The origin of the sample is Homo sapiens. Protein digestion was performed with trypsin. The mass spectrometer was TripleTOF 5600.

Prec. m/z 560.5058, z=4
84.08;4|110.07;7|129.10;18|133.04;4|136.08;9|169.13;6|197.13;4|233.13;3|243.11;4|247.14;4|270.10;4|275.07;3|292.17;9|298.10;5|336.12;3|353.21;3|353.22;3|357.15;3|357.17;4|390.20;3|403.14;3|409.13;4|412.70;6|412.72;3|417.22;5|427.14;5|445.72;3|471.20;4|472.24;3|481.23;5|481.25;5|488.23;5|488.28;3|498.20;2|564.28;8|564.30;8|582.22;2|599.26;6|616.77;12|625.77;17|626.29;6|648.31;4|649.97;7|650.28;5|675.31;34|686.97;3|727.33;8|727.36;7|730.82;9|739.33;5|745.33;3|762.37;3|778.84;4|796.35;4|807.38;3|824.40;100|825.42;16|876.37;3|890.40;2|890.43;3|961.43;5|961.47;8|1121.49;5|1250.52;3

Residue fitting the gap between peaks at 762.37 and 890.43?
For a gap of 128.06, the match is glutamine (Q), with residue mass 128.06.

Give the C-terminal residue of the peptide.
The residue is arginine (R).

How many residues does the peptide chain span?
Length: 17 residues.

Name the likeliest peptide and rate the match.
{"YKPVC(+57.02)NQVEC(+57.02)HPYFNQR": "99%"}

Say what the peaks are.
[(417.22, "y3 +NQR"), (564.30, "y4 +F"), (727.36, "y5 +Y"), (824.40, "y6 +P"), (412.70, "y6++"), (961.47, "y7 +H"), (481.23, "y7++"), (1121.49, "y8 +C(+57.02)"), (1250.52, "y9 +E"), (625.77, "y9++"), (675.31, "y10++ +V"), (739.33, "y11++ +Q"), (796.35, "y12++ +N"), (876.37, "y13++ +C(+57.02)"), (292.17, "b2 +YK"), (488.28, "b4 +PV"), (648.31, "b5 +C(+57.02)"), (762.37, "b6 +N"), (890.43, "b7 +Q"), (445.72, "b7++"), (807.38, "y6-NH3"), (616.77, "y9-H2O++"), (730.82, "y11-NH3++"), (745.33, "b6-NH3"), (169.13, "internal PV-CO"), (197.13, "internal PV"), (243.11, "internal NQ"), (403.14, "internal C(+57.02)NQ"), (409.13, "internal EC(+57.02)H-H2O"), (427.14, "internal EC(+57.02)H"), (599.26, "internal PVC(+57.02)NQ"), (110.07, "immonium H"), (133.04, "immonium C(cam)"), (136.08, "immonium Y")]

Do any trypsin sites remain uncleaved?
Zero.

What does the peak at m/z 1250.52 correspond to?
The signal at m/z 1250.52 corresponds to y9, namely the last 9 residues (ECHPYFNQR), charge 1+.

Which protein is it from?
Aldo-keto reductase family 1 member C1 (AKR1C1, Q04828), residues 184 to 200; the same sequence is also encoded elsewhere (other genes: 1).